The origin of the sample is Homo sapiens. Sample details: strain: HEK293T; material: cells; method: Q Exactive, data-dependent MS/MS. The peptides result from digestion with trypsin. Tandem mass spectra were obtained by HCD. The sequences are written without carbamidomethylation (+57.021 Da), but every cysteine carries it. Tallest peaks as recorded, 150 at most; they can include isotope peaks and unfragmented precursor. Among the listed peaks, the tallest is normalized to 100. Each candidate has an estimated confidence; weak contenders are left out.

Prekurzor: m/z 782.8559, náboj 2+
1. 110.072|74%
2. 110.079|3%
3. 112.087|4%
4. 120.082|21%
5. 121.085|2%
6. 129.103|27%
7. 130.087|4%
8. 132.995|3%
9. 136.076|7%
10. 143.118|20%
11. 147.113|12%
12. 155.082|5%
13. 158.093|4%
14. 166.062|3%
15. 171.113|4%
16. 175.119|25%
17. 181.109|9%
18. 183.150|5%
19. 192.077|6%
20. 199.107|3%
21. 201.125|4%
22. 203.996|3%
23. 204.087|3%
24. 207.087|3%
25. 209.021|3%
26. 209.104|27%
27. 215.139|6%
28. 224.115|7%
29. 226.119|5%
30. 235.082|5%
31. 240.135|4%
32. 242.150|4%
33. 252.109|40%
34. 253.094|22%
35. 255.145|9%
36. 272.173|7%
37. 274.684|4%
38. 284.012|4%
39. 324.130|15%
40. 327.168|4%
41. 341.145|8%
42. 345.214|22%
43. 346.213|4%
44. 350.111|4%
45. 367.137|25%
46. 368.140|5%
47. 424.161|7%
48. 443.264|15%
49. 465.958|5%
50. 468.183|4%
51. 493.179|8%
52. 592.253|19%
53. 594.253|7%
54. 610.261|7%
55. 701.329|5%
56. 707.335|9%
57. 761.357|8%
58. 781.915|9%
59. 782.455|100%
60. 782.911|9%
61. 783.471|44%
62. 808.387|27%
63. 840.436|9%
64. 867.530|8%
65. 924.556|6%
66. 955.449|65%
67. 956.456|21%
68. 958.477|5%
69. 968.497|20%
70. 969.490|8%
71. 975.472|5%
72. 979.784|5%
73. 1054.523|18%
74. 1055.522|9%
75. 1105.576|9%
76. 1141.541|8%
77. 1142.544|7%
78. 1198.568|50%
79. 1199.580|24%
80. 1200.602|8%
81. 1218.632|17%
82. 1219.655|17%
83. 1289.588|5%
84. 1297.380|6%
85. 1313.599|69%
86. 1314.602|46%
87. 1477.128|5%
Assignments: 175.119 = y1 +R; 594.253 = y4 +CQM; 707.335 = y5 +L; 808.387 = y6 +T; 955.449 = y7 +F; 1054.523 = y8 +V; 1141.541 = y9 +S; 1198.568 = y10 +G; 1313.599 = y11 +D; 252.109 = b2 +(+43.01)-AH; 367.137 = b3 +D; 424.161 = b4 +G; 610.261 = b6 +SV; 158.093 = y1-NH3; 493.179 = b5-H2O; 592.253 = b6-H2O; 224.115 = a2; 215.139 = internal-TL; 253.094 = internal-HD; 110.072 = immonium H; 112.087 = immonium R-NH3; 120.082 = immonium F; 121.085 = immonium F iso1; 368.140 = b3 iso1; 956.456 = y7 iso1; 1055.522 = y8 iso1; 1142.544 = y9 iso1; 1199.580 = y10 iso1; 1314.602 = y11 iso1
Proposed peptide: (+43.01)-AHDGSVFTLCQMR (99%)
Modifications: carbamylation on the N-terminus
Molecular formula: C64H101N21O21S2
Explained intensity: 52%
Bonds covered: 9 of 12
From protein: Echinoderm microtubule-associated protein-like 4 (EML4, Q9HC35)
Protein's organism: Homo sapiens